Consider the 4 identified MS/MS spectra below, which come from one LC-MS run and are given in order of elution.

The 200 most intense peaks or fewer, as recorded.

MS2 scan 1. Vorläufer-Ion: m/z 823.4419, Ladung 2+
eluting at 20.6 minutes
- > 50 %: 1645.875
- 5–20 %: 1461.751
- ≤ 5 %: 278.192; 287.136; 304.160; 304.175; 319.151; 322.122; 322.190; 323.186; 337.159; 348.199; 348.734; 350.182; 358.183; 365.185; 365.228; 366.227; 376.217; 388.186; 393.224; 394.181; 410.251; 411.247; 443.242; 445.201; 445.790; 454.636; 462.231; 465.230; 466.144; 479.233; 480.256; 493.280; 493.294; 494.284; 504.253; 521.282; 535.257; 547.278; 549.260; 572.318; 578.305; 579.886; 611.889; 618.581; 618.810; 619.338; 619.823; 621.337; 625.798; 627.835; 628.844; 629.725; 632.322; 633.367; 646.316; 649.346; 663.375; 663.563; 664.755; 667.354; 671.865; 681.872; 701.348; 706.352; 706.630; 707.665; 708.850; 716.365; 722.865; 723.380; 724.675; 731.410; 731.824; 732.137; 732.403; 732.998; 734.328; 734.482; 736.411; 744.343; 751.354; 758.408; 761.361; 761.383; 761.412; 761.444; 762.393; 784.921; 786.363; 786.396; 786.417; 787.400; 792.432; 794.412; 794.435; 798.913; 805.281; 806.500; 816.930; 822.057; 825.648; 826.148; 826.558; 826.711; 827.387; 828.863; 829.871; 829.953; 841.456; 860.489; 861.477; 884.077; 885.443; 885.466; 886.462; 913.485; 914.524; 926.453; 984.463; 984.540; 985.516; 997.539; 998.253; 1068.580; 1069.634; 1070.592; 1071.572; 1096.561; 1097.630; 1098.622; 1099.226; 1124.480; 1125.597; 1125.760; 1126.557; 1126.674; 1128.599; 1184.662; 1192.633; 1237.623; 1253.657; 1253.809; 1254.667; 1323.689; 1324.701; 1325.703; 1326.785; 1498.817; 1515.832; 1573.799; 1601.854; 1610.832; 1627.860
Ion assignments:
304.160  y(2)+
462.231  y(4)+
549.260  y(5)+
761.412  y(7)+
860.489  y(8)+
997.539  y(9)+
1068.580  y(10)+
1125.597  y(11)+
1253.657  y(12)+
1461.751  y(14)+
322.190  b(3)+
393.224  b(4)+
521.282  b(5)+
578.305  b(6)+
649.346  b(7)+
786.396  b(8)+
885.466  b(9)+
984.540  b(10)+
621.337  b(13)++
671.865  b(14)++
1498.817  b(15)+
287.136  y(2)-NH3+
388.186  y(3)-NH3+
445.201  y(4)-NH3+
722.865  y(14)-NH3++
304.175  b(3)-H2O+
504.253  b(5)-NH3+
1325.703  b(14)-NH3+
365.228  a(4)+
758.408  a(8)+
1645.875  precursor+
337.159  int HAQ
394.181  int HAQG
787.400  b(8)+ M+1
886.462  b(9)+ M+1
1254.667  y(12)+ M+1
Peptide matches:
#1 ALHAQGAHVVLSGTRE: 90%
Molecular formula: C70H116N24O22 | Bond coverage: 14 of 15 | Peptide ends: one end was not made by the enzyme

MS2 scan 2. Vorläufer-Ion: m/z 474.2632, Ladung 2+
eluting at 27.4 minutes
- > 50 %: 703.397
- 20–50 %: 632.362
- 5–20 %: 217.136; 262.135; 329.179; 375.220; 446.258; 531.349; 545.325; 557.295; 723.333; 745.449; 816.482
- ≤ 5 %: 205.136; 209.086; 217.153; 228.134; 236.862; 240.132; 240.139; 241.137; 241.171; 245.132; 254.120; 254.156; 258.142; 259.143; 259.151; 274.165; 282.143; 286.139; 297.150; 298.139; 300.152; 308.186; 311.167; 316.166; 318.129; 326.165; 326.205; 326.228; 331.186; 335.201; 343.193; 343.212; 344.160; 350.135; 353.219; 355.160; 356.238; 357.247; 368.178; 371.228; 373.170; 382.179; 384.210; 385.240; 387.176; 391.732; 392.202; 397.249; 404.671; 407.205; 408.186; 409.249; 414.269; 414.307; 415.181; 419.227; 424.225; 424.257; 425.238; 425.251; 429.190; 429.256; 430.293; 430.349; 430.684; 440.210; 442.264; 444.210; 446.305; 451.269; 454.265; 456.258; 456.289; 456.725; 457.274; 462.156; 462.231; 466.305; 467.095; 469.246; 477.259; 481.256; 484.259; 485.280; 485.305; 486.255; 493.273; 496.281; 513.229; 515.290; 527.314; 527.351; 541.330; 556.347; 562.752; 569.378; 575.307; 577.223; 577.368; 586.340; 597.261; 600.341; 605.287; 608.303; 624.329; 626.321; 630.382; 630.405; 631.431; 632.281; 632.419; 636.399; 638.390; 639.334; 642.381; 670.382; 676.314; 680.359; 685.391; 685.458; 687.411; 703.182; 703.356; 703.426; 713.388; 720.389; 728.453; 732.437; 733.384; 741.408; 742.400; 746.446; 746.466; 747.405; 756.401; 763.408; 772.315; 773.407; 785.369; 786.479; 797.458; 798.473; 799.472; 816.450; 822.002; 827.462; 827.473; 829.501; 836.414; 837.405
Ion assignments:
262.135  y(2)+
375.220  y(3)+
446.258  y(4)+
545.325  y(5)+
632.362  y(6)+
703.397  y(7)+
816.482  y(8)+
245.132  b(2)+
316.166  b(3)+
527.314  y(5)-H2O+
685.391  y(7)-H2O+
343.193  y(7)-H2O++
798.473  y(8)-H2O+
484.259  b(5)-H2O+
217.136  a(2)+
240.132  int ASV-H2O
258.142  int ASV
300.152  int ALD
329.179  int ASVA
371.228  int IASV
Peptide matches:
#1 MIASVALDK: 99%
Molecular formula: C41H74N10O13S | Bond coverage: 7 of 8 | Peptide ends: one end was not made by the enzyme

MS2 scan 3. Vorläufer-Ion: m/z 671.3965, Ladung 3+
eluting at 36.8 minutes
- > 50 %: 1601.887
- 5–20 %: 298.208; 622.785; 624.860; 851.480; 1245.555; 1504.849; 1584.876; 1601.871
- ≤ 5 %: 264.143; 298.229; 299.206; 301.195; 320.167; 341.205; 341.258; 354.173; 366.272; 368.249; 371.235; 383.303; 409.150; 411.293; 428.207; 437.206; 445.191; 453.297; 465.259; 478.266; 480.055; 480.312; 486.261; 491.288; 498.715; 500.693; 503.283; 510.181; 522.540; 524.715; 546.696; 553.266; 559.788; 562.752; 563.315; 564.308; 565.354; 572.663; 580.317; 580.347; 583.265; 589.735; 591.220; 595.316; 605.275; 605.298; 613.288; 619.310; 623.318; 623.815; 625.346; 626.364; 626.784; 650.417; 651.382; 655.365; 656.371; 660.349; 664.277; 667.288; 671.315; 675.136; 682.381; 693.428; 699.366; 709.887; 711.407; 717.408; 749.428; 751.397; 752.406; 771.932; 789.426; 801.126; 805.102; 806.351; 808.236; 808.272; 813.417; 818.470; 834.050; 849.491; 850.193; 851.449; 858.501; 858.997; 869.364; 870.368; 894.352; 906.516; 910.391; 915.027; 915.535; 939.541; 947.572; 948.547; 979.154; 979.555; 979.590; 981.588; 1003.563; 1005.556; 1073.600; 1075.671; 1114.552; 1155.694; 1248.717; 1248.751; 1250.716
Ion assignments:
655.365  y(5)+
851.480  y(7)+
979.590  y(8)+
1248.717  y(11)+
624.860  y(11)++
717.408  y(13)++
1504.849  y(14)+
1601.887  y(15)+
298.208  b(3)+
411.293  b(4)+
650.417  b(7)+
1584.876  y(15)-NH3+
849.491  y(16)-NH3++
383.303  a(4)+
656.371  y(5)+ M+1
Peptide matches:
#1 ALLIPAANPTAKPVVFHPR: 99%
Molecular formula: C95H154N26O22 | Bond coverage: 9 of 18 | Peptide ends: one end was not made by the enzyme

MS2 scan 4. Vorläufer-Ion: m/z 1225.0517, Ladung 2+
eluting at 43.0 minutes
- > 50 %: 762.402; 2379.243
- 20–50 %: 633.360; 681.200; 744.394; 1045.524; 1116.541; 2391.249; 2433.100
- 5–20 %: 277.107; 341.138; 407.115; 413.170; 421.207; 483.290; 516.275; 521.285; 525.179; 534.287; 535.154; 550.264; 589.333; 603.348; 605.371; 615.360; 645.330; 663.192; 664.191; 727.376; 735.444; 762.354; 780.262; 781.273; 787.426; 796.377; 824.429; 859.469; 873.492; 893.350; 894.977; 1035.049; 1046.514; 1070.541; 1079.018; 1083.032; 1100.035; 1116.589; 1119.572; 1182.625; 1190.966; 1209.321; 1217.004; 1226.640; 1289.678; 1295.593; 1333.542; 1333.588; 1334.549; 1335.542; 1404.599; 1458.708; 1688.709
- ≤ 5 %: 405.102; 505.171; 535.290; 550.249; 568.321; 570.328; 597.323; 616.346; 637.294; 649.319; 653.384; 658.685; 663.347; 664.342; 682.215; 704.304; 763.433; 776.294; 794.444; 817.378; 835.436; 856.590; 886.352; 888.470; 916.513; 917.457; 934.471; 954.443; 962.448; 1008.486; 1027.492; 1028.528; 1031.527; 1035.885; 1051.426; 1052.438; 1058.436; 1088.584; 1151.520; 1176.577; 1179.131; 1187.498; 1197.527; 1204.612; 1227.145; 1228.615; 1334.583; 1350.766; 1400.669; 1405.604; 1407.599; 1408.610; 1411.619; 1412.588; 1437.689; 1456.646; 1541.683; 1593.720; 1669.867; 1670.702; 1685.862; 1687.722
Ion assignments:
277.107  y(2)+
681.200  y(5)+
780.262  y(6)+
893.350  y(7)+
1051.426  y(9)+
1333.542  y(12)+
1404.599  y(13)+
1687.722  y(16)+
534.287  b(5)+
633.360  b(6)+
762.402  b(7)+
859.469  b(8)+
1045.524  b(10)+
1116.541  b(11)+
1669.867  b(17)+
663.192  y(5)-H2O+
1670.702  y(16)-NH3+
516.275  b(5)-H2O+
615.360  b(6)-H2O+
744.394  b(7)-H2O+
1027.492  b(10)-H2O+
1437.689  b(15)-H2O+
421.207  int SSFV
535.290  b(5)+ M+1
1052.438  y(9)+ M+1
1334.549  y(12)+ M+1
1405.604  y(13)+ M+1
Peptide matches:
#1 VLSSFVEPGEAPGQGTIVC(cam)DEEE: 99%
Molecular formula: C104H161N25O41S | Bond coverage: 11 of 22 | Peptide ends: one end was not made by the enzyme

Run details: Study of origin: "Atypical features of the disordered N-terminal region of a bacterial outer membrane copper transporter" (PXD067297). The analysed material came from Caulobacter vibrioides NA1000. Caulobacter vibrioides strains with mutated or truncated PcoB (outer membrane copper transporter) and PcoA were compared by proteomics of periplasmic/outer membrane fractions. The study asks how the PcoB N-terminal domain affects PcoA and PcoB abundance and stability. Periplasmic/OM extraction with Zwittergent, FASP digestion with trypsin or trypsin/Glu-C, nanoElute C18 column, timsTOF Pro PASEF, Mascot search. Conditions of this sample: strain: NA1000; medium: PYE. Digestion enzyme: trypsin. The measurements were made on timsTOF Pro.